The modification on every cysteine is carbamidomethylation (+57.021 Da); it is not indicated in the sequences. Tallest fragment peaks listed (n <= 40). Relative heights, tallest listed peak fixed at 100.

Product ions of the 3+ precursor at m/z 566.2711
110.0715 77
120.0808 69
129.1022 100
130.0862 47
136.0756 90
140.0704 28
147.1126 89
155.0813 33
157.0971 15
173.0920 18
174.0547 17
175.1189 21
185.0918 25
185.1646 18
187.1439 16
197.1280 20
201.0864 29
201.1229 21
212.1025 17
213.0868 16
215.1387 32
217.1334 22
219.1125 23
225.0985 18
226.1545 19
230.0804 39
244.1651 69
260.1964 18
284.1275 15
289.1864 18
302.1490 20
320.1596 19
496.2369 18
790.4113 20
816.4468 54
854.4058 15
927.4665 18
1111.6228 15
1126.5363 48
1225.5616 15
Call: QTEIFSHFM(ox)TNTPK - probable, 90%
Precursor mass error: -0.7 ppm
Bonds covered: 5 of 13
Identified fragments:
110.0715 77 Imm-H
120.0808 69 Imm-F
129.1022 100 y1-H2O
130.0862 47 y1-NH3
136.0756 90 none
140.0704 28 none
147.1126 89 y1
155.0813 33 none
157.0971 15 none
173.0920 18 none
174.0547 17 none
175.1189 21 none
185.0918 25 none
185.1646 18 none
187.1439 16 none
197.1280 20 none
201.0864 29 none
201.1229 21 none
212.1025 17 b2-H2O
213.0868 16 b2-NH3
215.1387 32 none
217.1334 22 none
219.1125 23 none
225.0985 18 none
226.1545 19 y2-H2O
230.0804 39 none
244.1651 69 y2
260.1964 18 none
284.1275 15 none
289.1864 18 none
302.1490 20 none
320.1596 19 none
496.2369 18 y8++
790.4113 20 y7-CH4SO
816.4468 54 none
854.4058 15 y7
927.4665 18 y8-CH4SO
1111.6228 15 none
1126.5363 48 none
1225.5616 15 y10

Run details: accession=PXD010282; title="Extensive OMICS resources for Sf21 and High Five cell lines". Organisms in this study: Spodoptera frugiperda and Trichoplusia ni. Recorded for this sample: strain: Sf21; material: cells; extract: tryptic peptides, high pH reversed-phase prefractionated; method: MaxQuant Andromeda peak list, HCD FTMS. The proteins were cleaved with trypsin. Multiply charged fragments may be listed at their singly charged m/z, since the data were charge-deconvoluted.